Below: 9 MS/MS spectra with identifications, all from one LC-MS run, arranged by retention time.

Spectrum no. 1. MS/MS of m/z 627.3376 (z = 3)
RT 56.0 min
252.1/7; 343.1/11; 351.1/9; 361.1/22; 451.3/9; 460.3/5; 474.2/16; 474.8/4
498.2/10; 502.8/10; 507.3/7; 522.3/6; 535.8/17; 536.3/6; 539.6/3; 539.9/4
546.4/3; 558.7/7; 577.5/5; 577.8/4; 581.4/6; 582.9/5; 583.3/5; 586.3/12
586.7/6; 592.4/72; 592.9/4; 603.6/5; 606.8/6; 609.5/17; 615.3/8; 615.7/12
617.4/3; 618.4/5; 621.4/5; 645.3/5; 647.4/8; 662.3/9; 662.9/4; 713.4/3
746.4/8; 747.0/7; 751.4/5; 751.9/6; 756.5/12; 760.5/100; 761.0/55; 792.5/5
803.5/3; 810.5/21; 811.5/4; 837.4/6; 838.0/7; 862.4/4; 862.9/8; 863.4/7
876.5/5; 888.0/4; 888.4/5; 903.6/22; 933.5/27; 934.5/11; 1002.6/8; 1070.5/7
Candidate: (tmtpro)-AGLTYHGYRPVPGTS (99%)
Intensity explained: 49%
Source protein: O-methyltransferase (KY5_6672c, A0A291QIR9)
Termini: one end was not made by the enzyme
Residues the ladder does not order: A1-L3, P12-T14
Marked peaks:
343.1 → y4-H2O
361.1 → y4
460.3 → y5
502.8 → b7^2
535.8 → y10^2
546.4 → b3
592.4 → b14^3
617.4 → y11^2
647.4 → b4
662.3 → b9^2
713.4 → y7
760.5 → b11^2
792.5 → b5-H2O
810.5 → b5
811.5 → b5 13C
876.5 → y8
888.0 → b14^2
933.5 → y9
934.5 → y9 13C
1070.5 → y10

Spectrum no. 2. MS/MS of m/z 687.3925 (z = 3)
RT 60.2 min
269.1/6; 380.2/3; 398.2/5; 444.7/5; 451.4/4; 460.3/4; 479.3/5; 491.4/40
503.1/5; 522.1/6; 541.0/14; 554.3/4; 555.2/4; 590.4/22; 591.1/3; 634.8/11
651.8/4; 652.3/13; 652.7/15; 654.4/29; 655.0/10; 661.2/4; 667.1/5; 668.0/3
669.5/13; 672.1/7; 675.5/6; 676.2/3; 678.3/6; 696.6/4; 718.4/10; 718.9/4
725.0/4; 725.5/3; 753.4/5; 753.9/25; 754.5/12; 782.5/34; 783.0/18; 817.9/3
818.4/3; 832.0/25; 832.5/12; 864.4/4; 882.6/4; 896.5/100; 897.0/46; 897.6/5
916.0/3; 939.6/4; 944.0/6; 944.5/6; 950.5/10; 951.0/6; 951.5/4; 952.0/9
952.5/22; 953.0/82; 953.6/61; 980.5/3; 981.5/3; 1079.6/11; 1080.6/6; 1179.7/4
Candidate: (tmtpro)-K(tmtpro)EDVVQAGAGVELH (99%)
Intensity explained: 46%
Source protein: Thymidine phosphorylase (KY5_5023, A0A291QEA3)
Termini: one end was not made by the enzyme
Residues the ladder does not order: K1-D3, A7-G8
Marked peaks:
269.1 → y2
380.2 → y3-H2O
398.2 → y3
479.3 → y4-H2O
554.3 → y5
590.4 → b5^2
654.4 → b6^2
718.4 → b8^2
753.4 → y8
753.9 → b9^2
782.5 → b10^2
832.0 → b11^2
896.5 → b12^2
953.0 → b13^2
980.5 → y10
981.5 → b3
1079.6 → y11
1179.7 → b5

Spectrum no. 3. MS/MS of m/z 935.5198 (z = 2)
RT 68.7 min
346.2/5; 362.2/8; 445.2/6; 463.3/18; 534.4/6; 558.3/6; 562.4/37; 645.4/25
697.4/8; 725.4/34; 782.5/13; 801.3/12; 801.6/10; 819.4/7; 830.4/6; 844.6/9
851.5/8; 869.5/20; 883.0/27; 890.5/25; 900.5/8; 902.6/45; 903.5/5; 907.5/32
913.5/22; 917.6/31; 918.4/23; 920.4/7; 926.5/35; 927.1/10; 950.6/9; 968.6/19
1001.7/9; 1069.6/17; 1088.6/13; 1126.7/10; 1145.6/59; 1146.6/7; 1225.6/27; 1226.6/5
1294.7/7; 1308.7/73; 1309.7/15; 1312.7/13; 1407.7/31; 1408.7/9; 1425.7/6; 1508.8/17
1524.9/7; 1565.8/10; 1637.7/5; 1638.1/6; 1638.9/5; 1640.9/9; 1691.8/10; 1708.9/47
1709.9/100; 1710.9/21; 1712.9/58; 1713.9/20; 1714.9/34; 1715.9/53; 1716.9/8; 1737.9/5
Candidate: (tmtpro)-GTVYGSVTGVSIVNGR (99%)
Intensity explained: 51%
Source protein: DUF4097 domain-containing protein (KY5_2565, A0A291Q7X3)
Termini: one end was not made by the enzyme
Residues the ladder does not order: G15-R16
Marked peaks:
346.2 → y3
362.2 → b1
463.3 → b2
534.4 → a3
558.3 → y5
562.4 → b3
645.4 → y6
697.4 → a4
725.4 → b4
782.5 → b5
801.3 → y8
851.5 → b6-H2O
869.5 → b6
902.6 → y9
903.5 → y9 13C
926.5 → precursor-H2O^2
950.6 → b7-H2O
968.6 → b7
1001.7 → y10
1069.6 → b8
1088.6 → y11
1126.7 → b9
1145.6 → y12
1146.6 → y12 13C
1225.6 → b10
1226.6 → b10 13C
1294.7 → b11-H2O
1308.7 → y13
1309.7 → y13 13C
1312.7 → b11
1407.7 → y14
1408.7 → y14 13C
1425.7 → b12
1508.8 → y15
1524.9 → b13
1638.9 → b14

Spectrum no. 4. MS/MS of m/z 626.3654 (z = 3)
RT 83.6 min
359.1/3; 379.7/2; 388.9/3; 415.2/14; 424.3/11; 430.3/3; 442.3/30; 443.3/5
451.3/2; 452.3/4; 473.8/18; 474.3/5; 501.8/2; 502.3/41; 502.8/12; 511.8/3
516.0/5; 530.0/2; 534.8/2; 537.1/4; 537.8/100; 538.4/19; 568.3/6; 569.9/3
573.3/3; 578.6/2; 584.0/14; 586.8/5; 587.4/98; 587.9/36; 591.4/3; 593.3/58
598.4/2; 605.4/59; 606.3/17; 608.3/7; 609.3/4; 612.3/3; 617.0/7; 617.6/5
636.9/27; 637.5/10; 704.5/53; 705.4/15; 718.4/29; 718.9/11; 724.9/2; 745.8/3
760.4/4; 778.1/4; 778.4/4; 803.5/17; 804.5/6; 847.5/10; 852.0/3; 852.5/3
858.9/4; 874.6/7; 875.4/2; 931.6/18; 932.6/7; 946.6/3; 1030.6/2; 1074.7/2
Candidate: (tmtpro)-ALADTAVGAVVYPGIR (90%)
Intensity explained: 67%
Source protein: Phosphoglycolate phosphatase (KY5_0709, A0A291Q2L4)
Termini: one end was not made by the enzyme
Residues the ladder does not order: A1-A6, P13-I15
Marked peaks:
424.3 → y4-H2O or b6^2
442.3 → y4
443.3 → y4 13C
473.8 → b7^2
502.3 → b8^2
516.0 → y10^2
537.8 → b9^2
587.4 → b10^2 or y5-H2O
605.4 → y5
606.3 → y5 13C
636.9 → b11^2
704.5 → y6
705.4 → y6 13C
718.4 → b12^2
803.5 → y7
804.5 → y7 13C
847.5 → b6
852.0 → b15^2
874.6 → y8
875.4 → y8 13C
931.6 → y9
932.6 → y9 13C
946.6 → b7
1030.6 → y10
1074.7 → b9

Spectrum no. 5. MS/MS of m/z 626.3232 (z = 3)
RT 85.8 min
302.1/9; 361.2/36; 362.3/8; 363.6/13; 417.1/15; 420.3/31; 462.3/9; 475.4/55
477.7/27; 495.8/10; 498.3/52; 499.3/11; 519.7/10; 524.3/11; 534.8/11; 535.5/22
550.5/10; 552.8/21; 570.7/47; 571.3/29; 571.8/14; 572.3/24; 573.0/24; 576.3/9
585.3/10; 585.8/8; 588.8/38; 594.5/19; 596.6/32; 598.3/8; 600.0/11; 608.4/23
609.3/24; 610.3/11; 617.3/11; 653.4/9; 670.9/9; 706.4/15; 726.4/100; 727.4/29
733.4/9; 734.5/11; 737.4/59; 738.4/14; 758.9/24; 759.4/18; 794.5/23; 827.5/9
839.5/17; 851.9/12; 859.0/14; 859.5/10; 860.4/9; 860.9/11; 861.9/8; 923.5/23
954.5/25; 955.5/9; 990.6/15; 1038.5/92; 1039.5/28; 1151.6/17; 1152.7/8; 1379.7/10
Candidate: (tmtpro)-GLFDGEDIVEHWR (99%)
Intensity explained: 58%
Source protein: Type III pantothenate kinase (coaX, A0A291QD38)
Termini: one end was not made by the enzyme
Residues the ladder does not order: F3-D4, V9-E10
Marked peaks:
361.2 → y2
362.3 → b1
420.3 → y6^2
462.3 → b6^2
475.4 → b2
477.7 → y7^2
498.3 → y3
499.3 → y3 13C
519.7 → b7^2
570.7 → y9^2
576.3 → b8^2
594.5 → a3
726.4 → y5
727.4 → y5 13C
737.4 → b4
738.4 → b4 13C
794.5 → b5
839.5 → y6
851.9 → b12^2
923.5 → b6
954.5 → y7
955.5 → y7 13C
1038.5 → b7
1039.5 → b7 13C
1151.6 → b8
1152.7 → b8 13C
1379.7 → b10

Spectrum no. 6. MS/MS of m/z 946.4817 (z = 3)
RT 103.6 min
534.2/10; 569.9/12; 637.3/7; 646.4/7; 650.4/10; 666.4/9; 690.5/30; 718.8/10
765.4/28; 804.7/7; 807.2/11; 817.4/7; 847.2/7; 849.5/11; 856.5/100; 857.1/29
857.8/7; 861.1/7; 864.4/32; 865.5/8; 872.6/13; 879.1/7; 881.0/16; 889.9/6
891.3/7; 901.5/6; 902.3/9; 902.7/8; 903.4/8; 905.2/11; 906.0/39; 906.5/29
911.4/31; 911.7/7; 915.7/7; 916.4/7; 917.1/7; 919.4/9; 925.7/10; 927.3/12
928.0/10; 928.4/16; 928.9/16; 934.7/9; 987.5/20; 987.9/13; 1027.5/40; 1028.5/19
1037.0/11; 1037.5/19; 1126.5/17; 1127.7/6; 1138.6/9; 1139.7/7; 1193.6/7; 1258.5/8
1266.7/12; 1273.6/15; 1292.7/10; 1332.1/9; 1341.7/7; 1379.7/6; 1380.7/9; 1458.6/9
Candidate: (tmtpro)-LVC(cam)ENFAQLGQFVYVDNDVFR (90%)
Intensity explained: 50%
Source protein: Putative YciO protein, TsaC/YrdC-like protein (KY5_0474, A0A291Q1M2)
Termini: one end was not made by the enzyme
Residues the ladder does not order: L1-A7, N17-F20
Marked peaks:
637.3 → y10^2
650.4 → y5
690.5 → b9^2
718.8 → b10^2
765.4 → y6
856.5 → b12^2
864.4 → y7
865.5 → y7 13C
906.0 → b13^2
987.5 → b14^2
1027.5 → y8
1028.5 → y8 13C
1037.0 → b15^2
1126.5 → y9
1127.7 → y9 13C
1138.6 → b7
1139.7 → b7 13C
1266.7 → b8
1273.6 → y10
1332.1 → b20^2
1379.7 → b9
1458.6 → y12

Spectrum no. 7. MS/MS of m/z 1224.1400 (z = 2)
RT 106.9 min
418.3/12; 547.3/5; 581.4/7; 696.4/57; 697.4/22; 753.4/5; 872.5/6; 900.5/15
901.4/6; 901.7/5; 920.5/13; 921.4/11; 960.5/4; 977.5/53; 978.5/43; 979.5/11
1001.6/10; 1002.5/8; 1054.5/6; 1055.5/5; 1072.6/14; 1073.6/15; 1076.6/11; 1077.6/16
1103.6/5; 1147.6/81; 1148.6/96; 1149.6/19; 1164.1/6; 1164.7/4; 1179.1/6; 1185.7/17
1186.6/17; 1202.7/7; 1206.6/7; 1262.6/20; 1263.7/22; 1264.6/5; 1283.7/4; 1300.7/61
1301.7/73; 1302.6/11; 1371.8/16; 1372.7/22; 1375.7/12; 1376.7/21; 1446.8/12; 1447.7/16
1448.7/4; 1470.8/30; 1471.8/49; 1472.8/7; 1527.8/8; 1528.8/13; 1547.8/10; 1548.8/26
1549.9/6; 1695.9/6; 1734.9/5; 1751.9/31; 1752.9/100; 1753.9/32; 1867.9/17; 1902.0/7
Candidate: (tmtpro)-LYDGFTALDAVGPFEVLC(cam)R (90%)
Intensity explained: 45%
Source protein: ThiJ/PfpI family protein (KY5_0869, A0A291Q318)
Termini: one end was not made by the enzyme
Residues the ladder does not order: P13-E15, V16-R19
Marked peaks:
418.3 → b1
547.3 → y4
581.4 → b2
696.4 → b3
697.4 → b3 13C
753.4 → b4
872.5 → a5
900.5 → b5
901.4 → b5 13C
920.5 → y7
960.5 → y8-NH3
977.5 → y8
1001.6 → b6
1002.5 → b6 13C
1054.5 → b7-H2O
1055.5 → b7-H2O 13C
1072.6 → b7
1076.6 → y9
1147.6 → y10
1185.7 → b8
1262.6 → y11
1283.7 → b9-NH3
1300.7 → b9
1371.8 → b10
1375.7 → y12
1446.8 → y13
1470.8 → b11
1527.8 → b12
1547.8 → y14
1734.9 → y16-NH3
1751.9 → y16

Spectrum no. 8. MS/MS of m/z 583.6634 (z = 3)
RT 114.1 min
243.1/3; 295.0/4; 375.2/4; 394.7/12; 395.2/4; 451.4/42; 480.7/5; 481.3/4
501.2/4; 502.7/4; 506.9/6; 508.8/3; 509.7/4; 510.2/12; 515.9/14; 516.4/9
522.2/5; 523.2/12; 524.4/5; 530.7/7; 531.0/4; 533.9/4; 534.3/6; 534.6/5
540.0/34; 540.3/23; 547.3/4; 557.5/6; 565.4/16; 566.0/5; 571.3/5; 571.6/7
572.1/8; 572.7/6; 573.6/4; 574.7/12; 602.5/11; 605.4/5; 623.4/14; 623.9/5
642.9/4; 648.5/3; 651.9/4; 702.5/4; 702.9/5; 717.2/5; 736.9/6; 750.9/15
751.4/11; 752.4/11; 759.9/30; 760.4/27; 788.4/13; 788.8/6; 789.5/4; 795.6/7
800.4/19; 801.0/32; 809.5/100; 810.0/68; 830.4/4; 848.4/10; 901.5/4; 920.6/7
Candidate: (tmtpro)-LLAWLENTGTDVL (90%)
Intensity explained: 39%
Source protein: Exodeoxyribonuclease III (KY5_6655, A0A291QJP9)
Termini: one end was not made by the enzyme
Residues the ladder does not order: L1-A3, G9-D11
Marked peaks:
394.7 → b4^2
451.4 → b5^2
515.9 → b6^2
602.5 → b3
605.4 → y6
623.4 → b8^2
750.9 → b11-H2O^2
759.9 → b11^2
788.4 → b4
800.4 → b12-H2O^2
809.5 → b12^2
848.4 → y8
901.5 → b5

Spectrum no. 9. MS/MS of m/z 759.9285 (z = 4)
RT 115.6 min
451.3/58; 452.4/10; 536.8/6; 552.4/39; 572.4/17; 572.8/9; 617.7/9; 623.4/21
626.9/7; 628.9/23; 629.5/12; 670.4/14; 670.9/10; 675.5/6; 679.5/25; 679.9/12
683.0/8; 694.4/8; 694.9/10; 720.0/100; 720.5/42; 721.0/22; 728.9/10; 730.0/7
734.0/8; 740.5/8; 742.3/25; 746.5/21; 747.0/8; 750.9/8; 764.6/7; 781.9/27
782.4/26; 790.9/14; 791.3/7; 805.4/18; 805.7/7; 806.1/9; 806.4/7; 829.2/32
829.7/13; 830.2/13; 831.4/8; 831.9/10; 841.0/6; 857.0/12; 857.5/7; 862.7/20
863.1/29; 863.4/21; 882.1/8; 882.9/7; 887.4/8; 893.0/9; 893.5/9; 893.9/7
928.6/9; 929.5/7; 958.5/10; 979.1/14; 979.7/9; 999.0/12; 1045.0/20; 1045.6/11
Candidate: (tmtpro)-AIIELVEALTVAQEATGEAEAATK(tmtpro) (90%)
Intensity explained: 20%
Source protein: Large ribosomal subunit protein bL17 (rplQ, A0A291QDQ5)
Termini: one end was not made by the enzyme
Residues the ladder does not order: A1-V11, Q13-E14, G17-E20
Marked peaks:
451.3 → y1
452.4 → y1 13C
552.4 → y2
623.4 → y3
626.9 → y10^2
694.4 → y4
764.6 → b12^2
790.9 → y13^2
893.0 → b14^2
928.6 → b15^2
979.1 → b16^2

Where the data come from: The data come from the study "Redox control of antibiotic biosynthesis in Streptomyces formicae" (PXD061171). The sample was obtained from Streptomyces formicae. Protease: trypsin. Spectra from Orbitrap Eclipse, fragmentation method CID. Fragment masses are of low resolution, good to about 0.5 m/z.